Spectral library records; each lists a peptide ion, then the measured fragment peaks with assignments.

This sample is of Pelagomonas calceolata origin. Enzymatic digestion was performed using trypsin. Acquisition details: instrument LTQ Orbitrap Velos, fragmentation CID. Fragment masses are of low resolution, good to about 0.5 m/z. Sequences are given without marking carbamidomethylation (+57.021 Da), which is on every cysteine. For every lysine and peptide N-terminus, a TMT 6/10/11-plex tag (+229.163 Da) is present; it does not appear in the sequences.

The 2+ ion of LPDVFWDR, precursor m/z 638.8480
188.3=29
229.2=29
230.1=463
231.1=46
315.3=247 (a1)
316.3=34
343.3=428 (b1)
344.4=70
442.3=33
459.2=113 (y3-NH3)
461.3=95
476.3=27 (y3)
505.5=27
554.3=60
555.4=912 (b3)
556.4=196 (b3 iso1)
557.4=29
606.6=32
607.6=45
654.5=144 (b4)
722.4=999 (y5)
723.4=384 (y5 iso1)
724.5=75
773.6=26 (a5)
801.6=169 (b5)
802.6=108 (b5 iso1)
934.5=578 (y7)
935.5=348 (y7 iso1)
936.5=95
987.7=43 (b6)
988.7=36
1047.7=40
1102.7=255 (b7)
1103.6=138 (b7 iso1)
1104.8=63
1118.7=87
1119.7=158
1120.8=91
1121.8=84
1122.9=79
Match confidence: confident

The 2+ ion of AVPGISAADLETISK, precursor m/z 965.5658
301.2=235 (b1)
372.3=162 (a2)
376.3=82 (y1)
400.3=601 (b2)
401.2=111 (b2 iso1)
463.4=233 (y2)
554.4=86 (b4)
576.4=78 (y3)
612.4=56
639.5=116 (a5)
667.5=135 (b5)
677.5=199 (y4)
678.5=65 (y4 iso1)
754.7=63 (b6)
766.3=155 (y13++)
806.6=113 (y5)
815.6=69 (y14++)
825.5=60 (b7)
919.7=326 (y6)
920.6=154 (y6 iso1)
1011.7=251 (b9)
1012.7=131 (b9 iso1)
1034.7=118 (y7)
1105.8=123 (y8)
1106.8=60
1176.7=74 (y9)
1253.8=73 (b11)
1263.8=273 (y10)
1264.8=147 (y10 iso1)
1434.0=57 (y12)
1512.9=57 (y13-H2O)
1531.0=999 (y13)
1532.0=739 (y13 iso1)
1532.9=290
1534.0=108
1630.1=64 (y14)
1773.1=88
1774.2=96
1775.1=98
1776.1=72
Match confidence: confident

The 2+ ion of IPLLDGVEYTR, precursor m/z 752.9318
230.1=275
315.2=259 (a1)
343.2=459 (b1)
344.2=53
439.4=130 (y3)
440.2=33
553.5=63 (b3)
666.5=75 (b4)
669.6=43
680.5=33
686.0=32
690.3=33
702.9=34
707.4=33 (y6-NH3)
709.6=32
713.7=45
723.2=40
724.4=756 (y6)
725.3=231 (y6 iso1)
726.3=64
773.3=45
774.5=38
781.5=386 (b5)
782.5=105 (b5 iso1)
839.4=90 (y7)
879.3=35
952.5=45 (y8)
953.6=44
1050.5=47
1051.4=69
1065.6=33 (y9)
1066.6=101 (b8)
1067.8=45
1162.6=999 (y10)
1163.6=627 (y10 iso1)
1164.6=152
1275.9=33
1330.8=36 (b10)
1347.9=74
1348.9=65
Match confidence: confident

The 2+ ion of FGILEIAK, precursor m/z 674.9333
230.1=365
349.3=140 (a1)
376.3=388 (y1)
377.2=355
434.3=543 (b2)
435.2=111 (b2 iso1)
447.3=518 (y2)
448.3=91 (y2 iso1)
519.4=391 (a3)
520.4=96
545.1=68
547.4=999 (b3)
548.3=246 (b3 iso1)
560.4=572 (y3)
561.4=153 (y3 iso1)
596.3=94
632.5=152
647.4=165
648.4=76
689.5=351 (y4)
690.5=142 (y4 iso1)
761.5=84 (a5)
789.5=718 (b5)
790.5=279 (b5 iso1)
802.6=708 (y5)
803.5=272 (y5 iso1)
902.6=296 (b6)
903.6=142 (b6 iso1)
915.7=103 (y6)
972.7=347 (y7)
973.7=346
974.7=148
1119.7=143
1120.7=112
1190.8=377
1191.8=588
1192.8=406
1193.8=229
1194.8=236
1195.8=118
Match confidence: confident